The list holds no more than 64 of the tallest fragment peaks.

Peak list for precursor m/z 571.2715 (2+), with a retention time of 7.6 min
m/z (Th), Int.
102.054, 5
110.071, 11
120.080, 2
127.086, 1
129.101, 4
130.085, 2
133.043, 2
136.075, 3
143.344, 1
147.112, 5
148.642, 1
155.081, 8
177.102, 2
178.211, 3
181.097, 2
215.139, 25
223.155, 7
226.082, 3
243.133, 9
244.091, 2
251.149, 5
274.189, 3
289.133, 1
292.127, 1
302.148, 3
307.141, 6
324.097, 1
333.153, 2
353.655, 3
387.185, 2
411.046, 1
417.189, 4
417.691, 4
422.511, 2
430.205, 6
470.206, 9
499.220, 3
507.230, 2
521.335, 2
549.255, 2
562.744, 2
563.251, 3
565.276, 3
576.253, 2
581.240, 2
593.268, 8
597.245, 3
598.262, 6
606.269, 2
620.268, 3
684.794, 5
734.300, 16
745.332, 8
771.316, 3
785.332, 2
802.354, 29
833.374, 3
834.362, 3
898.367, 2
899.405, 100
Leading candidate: LEPGFQYC[Carbamidomethyl]K (prob. 99%)
Calculated monoisotopic mass: 1140.5274 Da
Intensity explained: 69%
Backbone bonds with an ion: 7 of 8
Precursor neutral mass: 1140.528 Da
Residues the ladder does not order: L1-E2
Fragment annotation: immonium E = 102.054, immonium F = 120.080, internal PG-CO = 127.086, y1-H2O = 129.101, y1-NH3 = 130.085, immonium C(cam) = 133.043, immonium Y = 136.075, y1 = 147.112, internal PG = 155.081, a2 = 215.139, b2 = 243.133, y2-H2O = 289.133, internal QY = 292.127, internal PGF = 302.148, y2 = 307.141, internal GFQ = 333.153, internal PGFQ = 430.205, y3 = 470.206, y4-NH3 = 581.240, internal PGFQY = 593.268, y4 = 598.262, y5 = 745.332, y6-NH3 = 785.332, y6 = 802.354, y7 = 899.405

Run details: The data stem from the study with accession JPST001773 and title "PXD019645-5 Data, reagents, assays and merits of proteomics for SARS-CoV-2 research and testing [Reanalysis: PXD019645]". Proteins were proteolysed with trypsin. Which instrument? Orbitrap Fusion Lumos.